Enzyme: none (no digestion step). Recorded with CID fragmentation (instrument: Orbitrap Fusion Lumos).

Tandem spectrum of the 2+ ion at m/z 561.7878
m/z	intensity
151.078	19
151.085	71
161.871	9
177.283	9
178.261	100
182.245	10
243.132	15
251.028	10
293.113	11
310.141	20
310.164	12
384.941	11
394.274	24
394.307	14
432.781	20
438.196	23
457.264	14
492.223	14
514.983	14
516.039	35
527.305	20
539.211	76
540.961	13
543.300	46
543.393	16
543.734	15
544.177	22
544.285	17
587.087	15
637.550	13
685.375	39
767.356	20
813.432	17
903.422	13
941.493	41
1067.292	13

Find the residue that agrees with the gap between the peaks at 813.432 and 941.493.
gap=128.061; residue=glutamine (Q); residue mass=128.059

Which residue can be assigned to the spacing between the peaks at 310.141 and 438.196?
The spacing comes out at 128.055. That corresponds to glutamine (Q), residue mass 128.059.

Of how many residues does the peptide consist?
The peptide is 9 residues long.

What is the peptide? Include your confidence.
EIISELQQY
ID confidence: 95%
Close rivals: none close

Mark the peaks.
b2 243.132; y2-17 293.113; y2 310.141; y3 438.196; b6 685.375; y6 767.356; b7 813.432; b8 941.493